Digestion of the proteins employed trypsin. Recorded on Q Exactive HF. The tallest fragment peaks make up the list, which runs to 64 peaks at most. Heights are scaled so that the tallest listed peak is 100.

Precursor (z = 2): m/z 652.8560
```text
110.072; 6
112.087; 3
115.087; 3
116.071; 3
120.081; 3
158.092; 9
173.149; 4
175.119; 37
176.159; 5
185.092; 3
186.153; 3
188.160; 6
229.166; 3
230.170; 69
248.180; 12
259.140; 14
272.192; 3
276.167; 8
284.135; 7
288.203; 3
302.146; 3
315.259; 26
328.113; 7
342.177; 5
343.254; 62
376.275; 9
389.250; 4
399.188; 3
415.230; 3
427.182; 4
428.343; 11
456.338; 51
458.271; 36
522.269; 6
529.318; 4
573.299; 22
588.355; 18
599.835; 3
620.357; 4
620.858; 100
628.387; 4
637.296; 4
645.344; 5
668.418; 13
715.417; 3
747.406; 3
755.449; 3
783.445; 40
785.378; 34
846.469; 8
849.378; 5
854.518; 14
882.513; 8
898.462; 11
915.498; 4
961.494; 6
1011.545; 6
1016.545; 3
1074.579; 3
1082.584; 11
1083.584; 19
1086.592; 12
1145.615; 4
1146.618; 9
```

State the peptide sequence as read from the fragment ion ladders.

Precursor at m/z 652.8560 and 2+, hence neutral mass 1303.697 Da.

The y series is read from the C-terminus and starts from water plus a proton (19.018):
y1 175.119: +156.101 = R
y2 276.167: +101.048 = T
y4 522.269: +246.102 = a gap that could be M(+15.99) + V
y5 637.296: +115.027 = D
y7 849.378: +212.082 = a gap that could be D + P
Subtract the last y ion from the whole peptide (MH+): 455.33 = a mass that would fit L/I + L/I, after taking off the terminal +229.16

b fragments, read from the N-terminus, starting with one proton (1.007):
b1 343.254: +342.247 = L/I with the terminal +229.16
b2 456.338: +113.084 = L/I
b4 668.418: +212.080 = a gap that could be D + P
b5 783.445: +115.027 = D
b6 882.513: +99.068 = V
Going from the last b ion to the whole peptide (MH+ minus water): 404.18 = a gap that this step does not resolve

From b 882.513, y 276.167 and the neutral mass: 147.03 = M(+15.99)

Sequence with mass gaps: (+229.16)-LL[212.080]DVM(+15.99)TR. Leu and Ile weigh the same, so both are written L.

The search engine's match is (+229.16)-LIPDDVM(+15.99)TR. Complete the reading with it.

The gap of 212.080 is PD, calculated 212.080.
Calculated mass 1303.701 Da; observed 1303.697 Da.

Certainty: confident
Ion assignments:
- imm R-NH3, 112.087
- y1-NH3, 158.092
- y1, 175.119
- tag ion, 230.170
- y2-NH3, 259.140
- y2, 276.167
- a1, 315.259
- internal PDD, 328.113
- b1, 343.254
- internal PDDV, 427.182
- a2, 428.343
- b2, 456.338
- y4-CH4SO, 458.271
- y4, 522.269
- y5-CH4SO, 573.299
- precursor-CH4SO^2+, 620.858
- y5, 637.296
- b4, 668.418
- a5, 755.449
- b5, 783.445
- y7-CH4SO, 785.378
- y7, 849.378
- a6, 854.518
- b6, 882.513
- y8-CH4SO, 898.462
- b7-H2O, 1011.545